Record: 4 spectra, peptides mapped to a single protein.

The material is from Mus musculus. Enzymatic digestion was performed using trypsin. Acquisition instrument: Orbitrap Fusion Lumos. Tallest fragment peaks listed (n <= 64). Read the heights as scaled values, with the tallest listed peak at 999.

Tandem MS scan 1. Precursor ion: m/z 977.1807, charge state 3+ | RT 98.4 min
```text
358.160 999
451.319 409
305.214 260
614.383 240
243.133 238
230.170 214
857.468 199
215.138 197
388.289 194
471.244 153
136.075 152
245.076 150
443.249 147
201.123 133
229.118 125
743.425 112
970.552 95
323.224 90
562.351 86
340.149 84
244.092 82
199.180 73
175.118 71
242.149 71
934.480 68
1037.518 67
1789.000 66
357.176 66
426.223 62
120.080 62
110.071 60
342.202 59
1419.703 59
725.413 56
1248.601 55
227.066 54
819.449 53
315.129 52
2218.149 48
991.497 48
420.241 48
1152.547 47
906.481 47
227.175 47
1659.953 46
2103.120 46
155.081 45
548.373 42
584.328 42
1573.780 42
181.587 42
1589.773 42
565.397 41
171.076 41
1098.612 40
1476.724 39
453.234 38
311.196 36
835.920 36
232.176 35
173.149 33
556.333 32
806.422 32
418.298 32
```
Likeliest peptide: LEDLLQDAQDEK[+304.2071]EQLNEYK[+304.2071]
Assignment confidence: 99%
Peak assignments:
| m/z | ion |
|---|---|
| 136.075 | immonium Y |
| 199.180 | internal LL-CO |
| 201.123 | internal DL-CO |
| 215.138 | a2 |
| 227.066 | internal ED-H2O |
| 227.175 | internal LL |
| 229.118 | internal DL |
| 242.149 | internal LQ |
| 243.133 | b2 |
| 244.092 | internal QD |
| 245.076 | internal ED |
| 305.214 | intact tag |
| 315.129 | internal QDA |
| 340.149 | b3-H2O |
| 342.202 | internal DLL |
| 357.176 | internal LQD |
| 358.160 | b3 |
| 443.249 | a4 |
| 451.319 | y1 |
| 453.234 | b4-H2O |
| 471.244 | b4 |
| 556.333 | a5 |
| 562.351 | internal EK[+304.2071] |
| 584.328 | b5 |
| 614.383 | y2 |
| 725.413 | y3-H2O |
| 743.425 | y3 |
| 806.422 | internal DEK[+304.2071]E |
| 819.449 | internal EK[+304.2071]EQ |
| 857.468 | y4 |
| 970.552 | y5 |
| 1098.612 | y6 |
| 1659.953 | y8 |
| 1789.000 | y9 |
| 2103.120 | y12 |
| 2218.149 | y13 |

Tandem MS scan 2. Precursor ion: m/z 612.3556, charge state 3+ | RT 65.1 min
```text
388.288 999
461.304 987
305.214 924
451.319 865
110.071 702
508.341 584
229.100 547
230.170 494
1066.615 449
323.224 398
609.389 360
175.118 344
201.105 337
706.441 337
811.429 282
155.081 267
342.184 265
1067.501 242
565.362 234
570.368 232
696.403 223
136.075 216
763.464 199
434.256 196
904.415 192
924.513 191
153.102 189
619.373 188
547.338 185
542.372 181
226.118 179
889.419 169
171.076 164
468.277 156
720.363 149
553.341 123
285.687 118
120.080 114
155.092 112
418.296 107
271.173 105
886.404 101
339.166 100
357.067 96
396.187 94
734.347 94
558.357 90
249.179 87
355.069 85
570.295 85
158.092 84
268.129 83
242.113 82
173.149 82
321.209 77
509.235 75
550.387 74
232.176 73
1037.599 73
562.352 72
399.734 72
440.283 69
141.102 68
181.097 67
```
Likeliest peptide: HK[+304.2071]PMLIDMNK[+304.2071]
Assignment confidence: 99%
Peak assignments:
| m/z | ion |
|---|---|
| 110.071 | immonium H |
| 285.687 | b2++ |
| 305.214 | intact tag |
| 342.184 | internal PML |
| 399.734 | b4++ |
| 451.319 | y1 |
| 542.372 | a2 |
| 553.341 | b2-NH3 |
| 565.362 | y2 |
| 570.295 | internal PMLID |
| 570.368 | b2 |
| 696.403 | y3 |
| 811.429 | y4 |
| 924.513 | y5 |
| 1037.599 | y6 |

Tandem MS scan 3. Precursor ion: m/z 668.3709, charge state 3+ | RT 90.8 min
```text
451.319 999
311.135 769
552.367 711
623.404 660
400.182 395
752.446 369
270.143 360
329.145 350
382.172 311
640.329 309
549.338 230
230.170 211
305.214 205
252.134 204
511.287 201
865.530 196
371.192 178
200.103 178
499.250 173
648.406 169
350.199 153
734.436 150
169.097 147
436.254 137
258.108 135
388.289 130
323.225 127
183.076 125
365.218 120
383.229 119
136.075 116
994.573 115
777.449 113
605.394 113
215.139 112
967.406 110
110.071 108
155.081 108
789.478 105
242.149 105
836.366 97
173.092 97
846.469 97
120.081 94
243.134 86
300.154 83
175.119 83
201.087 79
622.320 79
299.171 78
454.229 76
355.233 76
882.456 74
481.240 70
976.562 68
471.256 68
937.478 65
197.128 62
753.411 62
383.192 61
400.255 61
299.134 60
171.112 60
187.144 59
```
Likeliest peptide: EAQAVPATLQELEATK[+304.2071]
Assignment confidence: 99%
Peak assignments:
| m/z | ion |
|---|---|
| 169.097 | internal PA |
| 171.112 | internal AV |
| 173.092 | a2 |
| 183.076 | b2-H2O |
| 187.144 | internal TL-CO |
| 197.128 | internal VP |
| 200.103 | internal AQ |
| 201.087 | b2 |
| 215.139 | internal TL |
| 242.149 | internal LQ |
| 243.134 | internal EL |
| 252.134 | internal PAT-H2O |
| 258.108 | internal QE |
| 270.143 | internal PAT |
| 299.171 | internal QAV |
| 305.214 | intact tag |
| 311.135 | b3-H2O |
| 329.145 | b3 |
| 371.192 | internal LQE |
| 382.172 | b4-H2O |
| 383.229 | internal PATL |
| 400.182 | b4 |
| 451.319 | y1 |
| 471.256 | a5 |
| 481.240 | b5-H2O |
| 499.250 | b5 |
| 511.287 | internal PATLQ |
| 552.367 | y2 |
| 605.394 | y3-H2O |
| 623.404 | y3 |
| 640.329 | internal PATLQE |
| 734.436 | y4-H2O |
| 752.446 | y4 |
| 865.530 | y5 |
| 976.562 | y6-H2O |
| 994.573 | y6 |

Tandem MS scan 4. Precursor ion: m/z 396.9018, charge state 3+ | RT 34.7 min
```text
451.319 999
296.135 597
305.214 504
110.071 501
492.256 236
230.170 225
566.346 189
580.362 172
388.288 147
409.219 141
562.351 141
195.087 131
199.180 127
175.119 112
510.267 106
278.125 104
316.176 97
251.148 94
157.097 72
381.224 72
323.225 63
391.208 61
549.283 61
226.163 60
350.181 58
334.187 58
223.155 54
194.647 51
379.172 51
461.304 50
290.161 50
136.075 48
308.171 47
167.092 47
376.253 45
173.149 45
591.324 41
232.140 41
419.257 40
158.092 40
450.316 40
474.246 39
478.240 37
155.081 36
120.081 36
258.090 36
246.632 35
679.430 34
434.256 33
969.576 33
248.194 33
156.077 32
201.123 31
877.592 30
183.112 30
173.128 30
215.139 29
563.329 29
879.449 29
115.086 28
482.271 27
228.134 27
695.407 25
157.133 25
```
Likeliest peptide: TGHITVEK[+304.2071]
Assignment confidence: 99%
Peak assignments:
| m/z | ion |
|---|---|
| 110.071 | immonium H |
| 167.092 | internal GH-CO |
| 173.128 | internal TV-CO |
| 183.112 | internal TV-H2O |
| 195.087 | internal GH |
| 201.123 | internal TV |
| 215.139 | internal IT |
| 223.155 | internal HI-CO |
| 226.163 | y1++ |
| 246.632 | b5-H2O++ |
| 251.148 | internal HI |
| 278.125 | b3-H2O |
| 296.135 | b3 |
| 305.214 | intact tag |
| 308.171 | internal GHI |
| 381.224 | a4 |
| 391.208 | b4-H2O |
| 409.219 | b4 |
| 451.319 | y1 |
| 482.271 | a5 |
| 492.256 | b5-H2O |
| 510.267 | b5 |
| 562.351 | y2-H2O |
| 580.362 | y2 |
| 591.324 | b6-H2O |
| 679.430 | y3 |

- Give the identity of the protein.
  Plectin (Plec, Q9QXS1).